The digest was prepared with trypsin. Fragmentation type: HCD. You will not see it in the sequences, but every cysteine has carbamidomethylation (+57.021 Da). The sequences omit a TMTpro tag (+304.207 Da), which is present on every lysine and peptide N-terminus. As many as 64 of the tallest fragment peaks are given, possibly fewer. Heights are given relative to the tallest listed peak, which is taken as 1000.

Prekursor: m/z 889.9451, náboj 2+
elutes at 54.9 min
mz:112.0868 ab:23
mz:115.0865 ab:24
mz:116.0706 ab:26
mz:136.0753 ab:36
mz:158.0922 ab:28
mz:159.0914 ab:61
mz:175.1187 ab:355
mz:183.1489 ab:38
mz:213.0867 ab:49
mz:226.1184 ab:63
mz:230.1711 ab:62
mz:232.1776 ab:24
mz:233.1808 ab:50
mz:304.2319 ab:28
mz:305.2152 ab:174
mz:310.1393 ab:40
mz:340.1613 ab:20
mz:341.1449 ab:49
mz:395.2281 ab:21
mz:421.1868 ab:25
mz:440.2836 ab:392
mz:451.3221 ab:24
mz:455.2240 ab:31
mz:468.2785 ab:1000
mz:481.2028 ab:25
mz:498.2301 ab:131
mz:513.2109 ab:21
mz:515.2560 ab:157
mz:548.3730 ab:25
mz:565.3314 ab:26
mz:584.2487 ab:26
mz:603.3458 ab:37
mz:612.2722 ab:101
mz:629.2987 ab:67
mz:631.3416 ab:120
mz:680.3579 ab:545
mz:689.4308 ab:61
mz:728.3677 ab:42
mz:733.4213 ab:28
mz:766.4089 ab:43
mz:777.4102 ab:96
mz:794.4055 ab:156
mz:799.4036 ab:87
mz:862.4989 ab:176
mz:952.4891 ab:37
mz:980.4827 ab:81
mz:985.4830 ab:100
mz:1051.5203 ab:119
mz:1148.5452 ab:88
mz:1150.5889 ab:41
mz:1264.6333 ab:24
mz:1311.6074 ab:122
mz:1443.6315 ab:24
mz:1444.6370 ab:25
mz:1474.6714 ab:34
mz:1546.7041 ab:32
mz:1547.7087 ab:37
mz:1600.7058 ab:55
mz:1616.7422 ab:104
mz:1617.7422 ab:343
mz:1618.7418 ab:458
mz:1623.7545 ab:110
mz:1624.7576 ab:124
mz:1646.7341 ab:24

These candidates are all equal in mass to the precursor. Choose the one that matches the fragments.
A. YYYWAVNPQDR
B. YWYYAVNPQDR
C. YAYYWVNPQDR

A; YYYWAVNPQDR.

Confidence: near certain, 99%
Fragment annotation: 468.2785 is b1, 440.2836 is a1, 175.1187 is y1, 305.2152 is tag ion, 515.2560 is y4, 794.4055 is b3, 498.2301 is y4-NH3, 1311.6074 is y10, 631.3416 is b2, 1051.5203 is b5, 612.2722 is y5-NH3, 985.4830 is y8, 1148.5452 is y9, 799.4036 is y7, 980.4827 is b4, 629.2987 is y5, 226.1184 is int PQ, 159.0914 is imm. W, 341.1449 is int PQD, 766.4089 is a3, 728.3677 is y6, 1150.5889 is b6, 952.4891 is a4, 603.3458 is a2, 136.0753 is imm. Y, 158.0922 is y1-NH3, 584.2487 is int YYWA, 421.1868 is int YWA, 1264.6333 is b7, 112.0868 is imm. R-NH3, 513.2109 is int YYW, 340.1613 is int NPQ